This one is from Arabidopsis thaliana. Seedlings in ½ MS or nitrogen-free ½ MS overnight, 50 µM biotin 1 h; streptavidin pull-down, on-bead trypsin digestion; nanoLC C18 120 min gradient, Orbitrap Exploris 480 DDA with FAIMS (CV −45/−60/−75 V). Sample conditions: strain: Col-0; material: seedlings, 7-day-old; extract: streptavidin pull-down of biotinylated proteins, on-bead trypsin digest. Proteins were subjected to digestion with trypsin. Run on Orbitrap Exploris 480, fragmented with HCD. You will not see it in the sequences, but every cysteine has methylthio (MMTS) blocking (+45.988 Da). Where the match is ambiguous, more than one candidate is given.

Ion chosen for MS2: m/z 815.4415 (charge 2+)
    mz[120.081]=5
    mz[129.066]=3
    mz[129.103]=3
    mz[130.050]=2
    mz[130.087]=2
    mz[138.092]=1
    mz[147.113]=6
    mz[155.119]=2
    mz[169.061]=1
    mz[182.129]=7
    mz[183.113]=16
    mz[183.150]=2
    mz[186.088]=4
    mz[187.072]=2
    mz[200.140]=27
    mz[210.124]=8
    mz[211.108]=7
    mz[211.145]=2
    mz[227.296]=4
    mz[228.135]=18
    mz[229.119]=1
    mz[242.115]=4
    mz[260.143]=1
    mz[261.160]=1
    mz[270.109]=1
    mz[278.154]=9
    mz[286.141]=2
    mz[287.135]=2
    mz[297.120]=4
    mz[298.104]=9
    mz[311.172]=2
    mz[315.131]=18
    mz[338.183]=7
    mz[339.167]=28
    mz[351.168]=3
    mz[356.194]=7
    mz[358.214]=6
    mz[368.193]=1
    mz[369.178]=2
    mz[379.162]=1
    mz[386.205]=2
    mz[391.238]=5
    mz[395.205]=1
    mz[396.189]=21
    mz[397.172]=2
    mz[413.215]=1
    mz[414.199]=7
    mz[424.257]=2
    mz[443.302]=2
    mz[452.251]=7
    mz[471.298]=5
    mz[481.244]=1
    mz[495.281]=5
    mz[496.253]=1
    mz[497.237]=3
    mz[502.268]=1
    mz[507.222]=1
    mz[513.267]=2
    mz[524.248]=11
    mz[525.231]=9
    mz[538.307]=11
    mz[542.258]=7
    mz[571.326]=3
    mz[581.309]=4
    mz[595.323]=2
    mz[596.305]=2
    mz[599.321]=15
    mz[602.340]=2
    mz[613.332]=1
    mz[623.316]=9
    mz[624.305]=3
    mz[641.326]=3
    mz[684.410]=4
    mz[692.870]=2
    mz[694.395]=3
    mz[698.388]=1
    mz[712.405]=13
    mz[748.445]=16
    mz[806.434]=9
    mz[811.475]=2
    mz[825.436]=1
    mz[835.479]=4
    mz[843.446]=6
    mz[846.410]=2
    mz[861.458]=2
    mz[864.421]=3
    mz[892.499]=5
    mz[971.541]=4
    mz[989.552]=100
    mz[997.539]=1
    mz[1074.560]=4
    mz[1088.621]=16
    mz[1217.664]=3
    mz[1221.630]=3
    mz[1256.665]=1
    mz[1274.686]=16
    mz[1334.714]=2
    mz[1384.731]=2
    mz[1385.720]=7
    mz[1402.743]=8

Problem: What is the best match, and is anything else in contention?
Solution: QVQGEVPGSPIFIMK
Confidence: fairly high

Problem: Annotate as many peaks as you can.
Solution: y1 147.113, y2 278.154, y3 391.238, y4 538.307, y6 748.445, y7 835.479, y8 892.499, y9 989.552, y9 2+ 495.281, y10 1088.621, y11 1217.664, y12 1274.686, y13 1402.743, b2 228.135, b3 356.194, b4 413.215, b5 542.258, b6 641.326, y1-H2O 129.103, y1-NH3 130.087, y2-H2O 260.143, y9-H2O 971.541, y12-H2O 1256.665, y13-H2O 1384.731, y13-NH3 1385.720, y13-H2O 2+ 692.870, b2-H2O 210.124, b2-NH3 211.108, b3-H2O 338.183, b3-NH3 339.167, b4-H2O 395.205, b4-NH3 396.189, b5-H2O 524.248, b5-NH3 525.231, b6-H2O 623.316, b6-NH3 624.305, b9-H2O 864.421, b11-H2O 1074.560, b12-H2O 1221.630, b13-H2O 1334.714, a2 200.140, a6 613.332, precursor-H2O 2+ 806.434, internal-GE-H2O 169.061, internal-PI-CO 183.150, internal-QG 186.088, internal-GE 187.072, internal-PI 211.145, internal-EV 229.119, internal-PGS 242.115, internal-IF 261.160, internal-GEV 286.141, internal-QGE-H2O 297.120, internal-QGE 315.131, internal-PIF 358.214, internal-VQGE 414.199, internal-PGSPI 452.251, internal-PIFI 471.298, internal-PGSPIF 599.321, internal-PIFIM 602.340, imm(F) 120.081

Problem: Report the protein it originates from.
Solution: Acetyl-CoA carboxylase 1 (ACC1, Q38970), residues 250 to 264; the same sequence is also encoded elsewhere (other genes: 6).

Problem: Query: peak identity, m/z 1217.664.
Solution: What appears at m/z 1217.664 is y11, namely the last 11 residues (EVPGSPIFIMK), charge 1+.